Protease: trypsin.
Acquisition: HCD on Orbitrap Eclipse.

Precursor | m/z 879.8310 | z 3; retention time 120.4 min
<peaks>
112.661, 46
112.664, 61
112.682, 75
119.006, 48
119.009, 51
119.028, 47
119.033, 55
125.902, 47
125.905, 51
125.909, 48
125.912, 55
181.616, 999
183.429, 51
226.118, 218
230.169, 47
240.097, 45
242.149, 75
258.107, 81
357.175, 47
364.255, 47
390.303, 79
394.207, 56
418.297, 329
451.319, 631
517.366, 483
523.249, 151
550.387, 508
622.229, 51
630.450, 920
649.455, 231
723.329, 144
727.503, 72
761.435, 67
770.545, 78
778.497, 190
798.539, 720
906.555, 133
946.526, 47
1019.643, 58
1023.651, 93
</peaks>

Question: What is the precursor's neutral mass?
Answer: It is 2636.471 Da, since (m/z − 1.00728) × 3 gives that value.

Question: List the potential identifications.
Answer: [TMTpro]-LVLPAPQIS[Phospho]DAELQEVVK[TMTpro] (confidence 99%)

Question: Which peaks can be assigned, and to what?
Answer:
b3: 630.450
b5: 798.539
y1: 451.319
y2: 550.387
b2: 517.366
b1: 418.297
y3: 649.455
PQ internal: 226.118
y4: 778.497
y5: 906.555
b7: 1023.651
QE internal: 258.107
a1: 390.303
a5: 770.545
QI internal: 242.149
b4: 727.503
y6: 1019.643
PAPQ internal: 394.207
QEV internal: 357.175
QE-H2O internal: 240.097

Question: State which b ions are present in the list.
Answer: b1, b2, b3, b4, b5 and b7.

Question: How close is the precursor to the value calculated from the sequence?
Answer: Calc. m/z 879.8302, error +0.9 ppm.